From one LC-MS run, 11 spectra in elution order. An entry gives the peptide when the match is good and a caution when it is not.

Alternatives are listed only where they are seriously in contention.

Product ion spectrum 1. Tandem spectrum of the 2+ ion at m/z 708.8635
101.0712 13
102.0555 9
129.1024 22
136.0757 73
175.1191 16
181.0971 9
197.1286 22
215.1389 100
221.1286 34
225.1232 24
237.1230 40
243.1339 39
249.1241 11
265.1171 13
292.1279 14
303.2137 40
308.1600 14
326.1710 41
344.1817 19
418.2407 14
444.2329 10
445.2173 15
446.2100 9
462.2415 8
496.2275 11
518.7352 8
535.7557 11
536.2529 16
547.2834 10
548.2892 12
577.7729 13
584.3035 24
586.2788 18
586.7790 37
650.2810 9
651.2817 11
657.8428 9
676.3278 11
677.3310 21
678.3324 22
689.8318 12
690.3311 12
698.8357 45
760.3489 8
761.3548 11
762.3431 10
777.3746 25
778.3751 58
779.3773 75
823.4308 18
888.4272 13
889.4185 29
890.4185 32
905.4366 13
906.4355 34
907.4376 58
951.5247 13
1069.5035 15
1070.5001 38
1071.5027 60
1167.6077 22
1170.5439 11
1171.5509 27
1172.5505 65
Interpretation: TFSEKDKEIYR picked at isotope +1
Match probability: 75%
Peak assignments: immonium Y = 136.0757; a2 = 221.1286; y9 2+ = 584.3035; y9 = 1167.6077; y6 = 823.4308; y1 = 175.1191; a3 = 308.1600; y7 = 951.5247; b2 = 249.1241; y10 2+ = 657.8428; immonium E = 102.0555

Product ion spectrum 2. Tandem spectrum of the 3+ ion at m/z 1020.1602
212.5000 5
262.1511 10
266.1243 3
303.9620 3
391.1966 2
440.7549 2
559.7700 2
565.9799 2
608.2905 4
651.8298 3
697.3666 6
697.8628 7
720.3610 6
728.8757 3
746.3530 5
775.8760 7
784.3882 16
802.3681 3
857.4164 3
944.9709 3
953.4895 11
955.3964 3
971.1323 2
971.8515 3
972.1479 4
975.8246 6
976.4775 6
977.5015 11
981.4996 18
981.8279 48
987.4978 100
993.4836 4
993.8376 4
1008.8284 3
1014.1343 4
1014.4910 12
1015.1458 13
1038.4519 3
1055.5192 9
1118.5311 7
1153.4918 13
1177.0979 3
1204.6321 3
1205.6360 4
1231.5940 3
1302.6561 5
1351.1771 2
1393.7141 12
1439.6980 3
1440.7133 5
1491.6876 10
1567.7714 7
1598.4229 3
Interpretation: no reliable match

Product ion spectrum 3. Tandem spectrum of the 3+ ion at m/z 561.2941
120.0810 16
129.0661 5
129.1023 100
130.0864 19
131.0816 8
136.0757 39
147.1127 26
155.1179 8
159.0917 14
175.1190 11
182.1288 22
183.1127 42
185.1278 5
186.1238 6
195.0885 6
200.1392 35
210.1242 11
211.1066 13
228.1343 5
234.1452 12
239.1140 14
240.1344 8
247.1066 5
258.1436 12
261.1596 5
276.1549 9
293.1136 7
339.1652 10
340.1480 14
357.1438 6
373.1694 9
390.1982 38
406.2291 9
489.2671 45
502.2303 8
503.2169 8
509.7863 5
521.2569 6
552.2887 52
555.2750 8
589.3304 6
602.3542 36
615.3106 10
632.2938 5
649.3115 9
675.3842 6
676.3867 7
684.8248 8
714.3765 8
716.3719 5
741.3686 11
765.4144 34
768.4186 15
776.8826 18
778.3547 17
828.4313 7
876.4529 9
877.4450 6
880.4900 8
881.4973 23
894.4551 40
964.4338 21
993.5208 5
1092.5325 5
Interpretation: KALFEKWEQDTASK picked at isotope +1
Match probability: 99%
Monoisotopic mass: 1679.8519 Da
Intensity explained: 41%
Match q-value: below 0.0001
Order not shown by the fragments: F4-E5, T11-A12
Peak assignments: y1-H2O = 129.1023; b2-NH3 = 183.1127; b2 = 200.1392; y1 = 147.1127; b2-H2O = 182.1288; y8 = 964.4338; y1-NH3 = 130.0864; y13 2+ = 776.8826; y7 = 778.3547; immonium F = 120.0810; immonium W = 159.0917; y2 = 234.1452; y12 2+ = 741.3686; y6 = 649.3115; y4 = 406.2291; y11 2+ = 684.8248; precursor-NH3 3+ = 555.2750; y5 = 521.2569; b5 = 589.3304; y9 = 1092.5325; y6-NH3 = 632.2938

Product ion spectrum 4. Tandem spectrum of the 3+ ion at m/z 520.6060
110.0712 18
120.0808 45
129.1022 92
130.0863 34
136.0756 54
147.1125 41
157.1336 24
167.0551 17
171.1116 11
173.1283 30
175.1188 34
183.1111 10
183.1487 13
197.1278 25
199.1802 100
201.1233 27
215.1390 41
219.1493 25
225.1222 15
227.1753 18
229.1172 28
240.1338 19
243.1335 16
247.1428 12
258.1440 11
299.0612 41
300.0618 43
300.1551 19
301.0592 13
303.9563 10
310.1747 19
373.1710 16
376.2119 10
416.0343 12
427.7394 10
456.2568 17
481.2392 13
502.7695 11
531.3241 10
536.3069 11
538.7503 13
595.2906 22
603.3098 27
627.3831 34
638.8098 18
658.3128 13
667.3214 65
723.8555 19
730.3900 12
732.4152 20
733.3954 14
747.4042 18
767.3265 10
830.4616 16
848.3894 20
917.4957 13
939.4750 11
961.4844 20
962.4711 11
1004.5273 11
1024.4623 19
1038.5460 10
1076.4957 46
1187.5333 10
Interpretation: LLGSIDIDH[Carbamidomethyl]TQYK
Match probability: 70%
Peak assignments: a2 = 199.1802; y1-H2O = 129.1022; y11 2+ = 667.3214; immonium Y = 136.0756; y8 = 1076.4957; y1 = 147.1125; y1-NH3 = 130.0863; y9 2+ = 595.2906; y7 = 961.4844; y6 = 848.3894; y12 2+ = 723.8555; internal LGS-H2O = 240.1338; y2 = 310.1747; b2 = 227.1753; y10 2+ = 638.8098; immonium H = 110.0712; internal GSID = 373.1710; y8 2+ = 538.7503; y7 2+ = 481.2392; y11-H2O 2+ = 658.3128; internal LGS = 258.1440

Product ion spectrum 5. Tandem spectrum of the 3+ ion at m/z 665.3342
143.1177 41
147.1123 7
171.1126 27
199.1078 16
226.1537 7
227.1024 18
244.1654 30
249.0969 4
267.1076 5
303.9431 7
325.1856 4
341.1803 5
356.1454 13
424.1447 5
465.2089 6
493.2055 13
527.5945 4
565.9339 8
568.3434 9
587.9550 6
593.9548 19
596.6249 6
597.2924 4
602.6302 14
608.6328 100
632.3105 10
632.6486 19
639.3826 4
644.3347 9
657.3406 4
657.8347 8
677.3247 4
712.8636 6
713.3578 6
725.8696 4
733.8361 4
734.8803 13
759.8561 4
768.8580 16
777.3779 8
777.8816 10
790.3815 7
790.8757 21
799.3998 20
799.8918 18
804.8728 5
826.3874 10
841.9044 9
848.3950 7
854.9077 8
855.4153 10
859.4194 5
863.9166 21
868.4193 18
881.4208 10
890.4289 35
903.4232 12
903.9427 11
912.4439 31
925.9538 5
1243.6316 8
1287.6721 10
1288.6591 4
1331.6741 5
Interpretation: VAPEEHPTLLTEAPLNPK with a calcium ion in place of two protons (+37.947 Da); the site is not settled
Match probability: 90%
Peak assignments: y16 3+ = 608.6328; a2 = 143.1177; y16 2+ = 912.4439; y2 = 244.1654; b2 = 171.1126; y15 2+ = 863.9166; y14-NH3 2+ = 790.8757; y14 2+ = 799.3998; y17 3+ 13C = 632.6486; internal PEE = 356.1454; y13 2+ = 734.8803; internal PEEH = 493.2055; y16-NH3 2+ = 903.9427; y15-NH3 2+ = 855.4153; y17 3+ = 632.3105; y5 = 568.3434; y15-H2O 2+ = 854.9077; y12-NH3 2+ = 657.8347; y1 = 147.1123; y14-H2O 2+ = 790.3815; y2-H2O = 226.1537; internal EHPT = 465.2089; y3-NH3 = 341.1803; y12 = 1331.6741; internal PLN = 325.1856; y12-H2O 2+ = 657.3406; y6 = 639.3826; y13-H2O 2+ = 725.8696

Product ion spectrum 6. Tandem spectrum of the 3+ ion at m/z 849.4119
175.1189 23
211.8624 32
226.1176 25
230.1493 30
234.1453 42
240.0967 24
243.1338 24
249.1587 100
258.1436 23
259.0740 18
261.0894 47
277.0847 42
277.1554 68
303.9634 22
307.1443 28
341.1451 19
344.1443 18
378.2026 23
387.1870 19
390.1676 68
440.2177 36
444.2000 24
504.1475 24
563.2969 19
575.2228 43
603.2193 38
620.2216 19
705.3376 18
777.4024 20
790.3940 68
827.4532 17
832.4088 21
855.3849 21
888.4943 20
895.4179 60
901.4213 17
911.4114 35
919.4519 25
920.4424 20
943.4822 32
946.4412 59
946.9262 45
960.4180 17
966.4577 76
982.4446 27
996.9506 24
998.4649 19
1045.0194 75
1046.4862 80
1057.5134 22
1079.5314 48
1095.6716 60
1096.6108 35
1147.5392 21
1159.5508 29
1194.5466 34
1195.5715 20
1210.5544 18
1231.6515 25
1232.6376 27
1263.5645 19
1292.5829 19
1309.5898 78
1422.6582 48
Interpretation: YLYLTPQDYTQISSQNSVHC[Carbamidomethyl]K picked at isotope +1
Match probability: 90%
Monoisotopic mass: 2544.1955 Da
Intensity explained: 23%
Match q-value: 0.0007
Order not shown by the fragments: Y1-L2, P6-Q11, S13-V18, C20-K21
Peak assignments: a2 = 249.1587; y9 = 1046.4862; b2 = 277.1554; y16 2+ = 946.4412; b3 = 440.2177; y10 = 1159.5508; y2 = 307.1443; y3 = 444.2000; y17 2+ = 996.9506; internal YLT = 378.2026; y7-NH3 = 855.3849; internal PQD = 341.1451

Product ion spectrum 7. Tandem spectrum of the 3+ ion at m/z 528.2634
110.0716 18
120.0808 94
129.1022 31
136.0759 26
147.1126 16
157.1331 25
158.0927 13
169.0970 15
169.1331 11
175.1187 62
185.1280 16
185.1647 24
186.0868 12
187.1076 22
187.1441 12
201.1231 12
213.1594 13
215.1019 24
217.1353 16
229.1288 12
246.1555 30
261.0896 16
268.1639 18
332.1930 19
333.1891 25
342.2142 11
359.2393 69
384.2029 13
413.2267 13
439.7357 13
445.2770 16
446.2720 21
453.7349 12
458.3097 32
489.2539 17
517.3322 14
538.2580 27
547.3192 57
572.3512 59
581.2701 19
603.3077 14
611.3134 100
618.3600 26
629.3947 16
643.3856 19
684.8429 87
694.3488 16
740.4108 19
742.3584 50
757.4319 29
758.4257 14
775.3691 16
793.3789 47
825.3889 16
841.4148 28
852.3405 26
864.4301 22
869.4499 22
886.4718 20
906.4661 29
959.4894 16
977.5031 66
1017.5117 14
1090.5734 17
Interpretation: VDFPQDQLATLTGR with a sodium ion in place of a proton (+21.982 Da); the site is not settled
Match probability: 90%
Peak assignments: y11 2+ = 611.3134; immonium F = 120.0808; y12 2+ = 684.8429; y1 = 175.1187; y5 = 547.3192; y13 2+ = 742.3584; y6 = 618.3600; b7 = 852.3405; y3 = 333.1891; b2 = 215.1019; a2 = 187.1076; y4 = 446.2720; y1-NH3 = 158.0927

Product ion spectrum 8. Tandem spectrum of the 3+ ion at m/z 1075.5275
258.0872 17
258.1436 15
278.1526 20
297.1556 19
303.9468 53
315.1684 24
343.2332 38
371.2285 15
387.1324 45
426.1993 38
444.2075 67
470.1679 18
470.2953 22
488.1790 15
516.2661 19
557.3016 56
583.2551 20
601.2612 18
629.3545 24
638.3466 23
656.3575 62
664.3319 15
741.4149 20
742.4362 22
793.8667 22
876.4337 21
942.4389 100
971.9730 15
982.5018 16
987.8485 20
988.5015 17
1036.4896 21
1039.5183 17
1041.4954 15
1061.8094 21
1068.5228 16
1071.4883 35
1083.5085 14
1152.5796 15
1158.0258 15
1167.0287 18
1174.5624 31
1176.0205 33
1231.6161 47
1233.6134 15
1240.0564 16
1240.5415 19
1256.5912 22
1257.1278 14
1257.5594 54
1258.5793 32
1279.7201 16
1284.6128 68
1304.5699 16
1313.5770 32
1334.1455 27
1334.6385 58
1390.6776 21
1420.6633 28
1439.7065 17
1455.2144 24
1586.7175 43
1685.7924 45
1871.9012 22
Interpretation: DAKELVGYYIEASVVGSGKWEPC[Carbamidomethyl]NNNPVK picked at isotope +1
Match probability: 99%
Monoisotopic mass: 3222.5656 Da
Intensity explained: 63%
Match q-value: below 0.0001
Order not shown by the fragments: D1-K3, G7-Y8, G16-K19, P22-N26, P27-K29
Peak assignments: y8 = 942.4389; y23 2+ = 1284.6128; b4 = 444.2075; b6 = 656.3575; b12-H2O = 1334.6385; b5 = 557.3016; y10 = 1257.5594; y15 = 1685.7924; internal EPC[Carbamidomethyl] = 387.1324; y14 = 1586.7175; y3 = 343.2332; b4-H2O = 426.1993; y9 = 1071.4883; y21 2+ = 1174.5624; y24 2+ = 1334.1455; b3 = 315.1684; y26 2+ = 1455.2144; b6-H2O = 638.3466; y14 2+ = 793.8667; y17 = 1871.9012; internal KELV = 470.2953; y25 2+ = 1390.6776; y19 2+ = 1036.4896; b8 = 876.4337; b3-H2O = 297.1556; y10-NH3 = 1240.5415; b9 = 1039.5183; b13 = 1439.7065; b20-NH3 2+ = 1068.5228; internal KEL = 371.2285; y18 2+ = 971.9730; internal KE = 258.1436; b10 = 1152.5796

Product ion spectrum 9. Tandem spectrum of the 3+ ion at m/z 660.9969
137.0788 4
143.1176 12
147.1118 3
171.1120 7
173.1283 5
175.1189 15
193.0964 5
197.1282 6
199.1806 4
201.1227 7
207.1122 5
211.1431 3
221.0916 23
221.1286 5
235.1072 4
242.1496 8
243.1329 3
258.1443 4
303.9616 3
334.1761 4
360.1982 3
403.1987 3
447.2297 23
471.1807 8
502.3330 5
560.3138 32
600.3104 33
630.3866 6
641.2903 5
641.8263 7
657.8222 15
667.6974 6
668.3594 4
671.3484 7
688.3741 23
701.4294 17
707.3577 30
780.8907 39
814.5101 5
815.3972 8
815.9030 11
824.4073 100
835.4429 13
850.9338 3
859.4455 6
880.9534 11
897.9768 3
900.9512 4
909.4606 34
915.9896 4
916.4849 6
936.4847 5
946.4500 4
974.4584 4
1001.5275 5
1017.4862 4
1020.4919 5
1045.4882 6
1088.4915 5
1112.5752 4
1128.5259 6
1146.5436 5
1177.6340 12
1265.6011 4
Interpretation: YGISFVDGLATFQISNAR with a sodium ion in place of a proton (+21.982 Da) (unlocalised)
Match probability: 90%
Peak assignments: y15 2+ = 824.4073; y14 2+ = 780.8907; y17 2+ = 909.4606; y5 = 560.3138; y13 2+ = 707.3577; y6 = 688.3741; b2 = 221.0916; y4 = 447.2297; y12 2+ = 657.8222; y1 = 175.1189; y7 = 835.4429; y11 = 1177.6340; internal GI-CO = 143.1176; y16 2+ = 880.9534; y15-H2O 2+ 13C = 815.9030; internal QI = 242.1496; internal SFVD[Cation:Na] = 471.1807; y15-H2O 2+ = 815.3972; internal GI = 171.1120; internal IS = 201.1227; y6-NH3 = 671.3484; b10 = 1045.4882; b11-H2O = 1128.5259; b11 = 1146.5436; a2 = 193.0964; internal IS-CO = 173.1283; internal SF-CO = 207.1122; y8 = 936.4847; internal GIS = 258.1443; b9 = 974.4584; y17-NH3 2+ = 900.9512; b3 = 334.1761; internal SF = 235.1072; b4-H2O = 403.1987; y3 = 360.1982

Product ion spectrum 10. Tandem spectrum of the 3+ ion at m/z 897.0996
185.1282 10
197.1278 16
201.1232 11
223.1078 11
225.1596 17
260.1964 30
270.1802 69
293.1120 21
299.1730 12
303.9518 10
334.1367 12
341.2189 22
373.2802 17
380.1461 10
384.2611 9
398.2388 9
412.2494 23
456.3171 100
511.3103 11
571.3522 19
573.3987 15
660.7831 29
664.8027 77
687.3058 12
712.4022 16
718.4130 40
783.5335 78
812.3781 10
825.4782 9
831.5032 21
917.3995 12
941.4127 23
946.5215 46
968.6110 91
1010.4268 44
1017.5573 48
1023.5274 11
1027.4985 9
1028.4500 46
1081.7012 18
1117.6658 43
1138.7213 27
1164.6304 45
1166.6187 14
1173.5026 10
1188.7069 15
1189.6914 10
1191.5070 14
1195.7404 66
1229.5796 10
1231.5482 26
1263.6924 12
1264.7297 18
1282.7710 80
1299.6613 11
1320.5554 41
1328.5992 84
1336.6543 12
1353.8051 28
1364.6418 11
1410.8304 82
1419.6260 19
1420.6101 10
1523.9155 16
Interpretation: IAM[Oxidation]PC[Carbamidomethyl]LC[Carbamidomethyl]AIAGALPPDYVDASYSSK picked at isotope +3
Match probability: 40%
Peak assignments: y12 = 1328.5992; y12 2+ = 664.8027; y11 = 1231.5482; b2 = 185.1282; y16-NH3 2+ = 812.3781

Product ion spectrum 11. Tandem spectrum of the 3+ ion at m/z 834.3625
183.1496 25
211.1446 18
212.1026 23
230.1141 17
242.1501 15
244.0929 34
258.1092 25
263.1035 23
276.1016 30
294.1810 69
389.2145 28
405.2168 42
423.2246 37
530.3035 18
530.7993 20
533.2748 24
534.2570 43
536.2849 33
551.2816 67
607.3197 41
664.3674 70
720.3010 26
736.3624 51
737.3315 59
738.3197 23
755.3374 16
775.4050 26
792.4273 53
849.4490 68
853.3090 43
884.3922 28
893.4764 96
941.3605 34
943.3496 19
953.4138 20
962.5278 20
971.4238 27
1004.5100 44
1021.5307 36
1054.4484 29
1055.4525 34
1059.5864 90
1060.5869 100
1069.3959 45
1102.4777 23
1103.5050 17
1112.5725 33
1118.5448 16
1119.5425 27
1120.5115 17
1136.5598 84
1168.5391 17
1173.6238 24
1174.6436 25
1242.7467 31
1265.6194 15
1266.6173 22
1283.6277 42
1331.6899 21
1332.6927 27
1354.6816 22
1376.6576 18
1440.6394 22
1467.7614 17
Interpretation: AGAEGS[Phospho]SNVFSMFDQTQIQEFK
Match probability: 45%
Alternatives: AGAEGSS[Phospho]NVFSMFDQTQIQEFK, probability 40%
The site of the modification is ambiguous.
Peak assignments for the leading candidate: y7 = 893.4764; y9 = 1136.5598; y5 = 664.3674; y2 = 294.1810; y4 = 551.2816; y6 = 792.4273; b11-H2O = 1069.3959; y8-NH3 = 1004.5100; y4-NH3 = 534.2570; b9 = 853.3090; y3-H2O = 405.2168; y10 = 1283.6277; y3 = 423.2246; y8 = 1021.5307; internal DQ = 244.0929; y9-NH3 = 1119.5425; y6-NH3 = 775.4050; internal QE = 258.1092; y4-H2O = 533.2748; internal QT-H2O = 212.1026; internal FD = 263.1035; y10-H2O 13C = 1266.6173; internal QT = 230.1141; b9-H3PO4 = 755.3374; y9-H2O = 1118.5448; internal QI = 242.1501; y10-H2O = 1265.6194

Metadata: Organism of origin: Mus musculus. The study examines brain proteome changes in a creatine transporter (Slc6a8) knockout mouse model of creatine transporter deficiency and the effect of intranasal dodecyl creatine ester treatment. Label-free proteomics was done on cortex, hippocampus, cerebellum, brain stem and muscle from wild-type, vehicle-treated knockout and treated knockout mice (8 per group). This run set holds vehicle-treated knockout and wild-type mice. Digestion: trypsin. The instrument in this experiment was Q Exactive HF; ions were fragmented by HCD.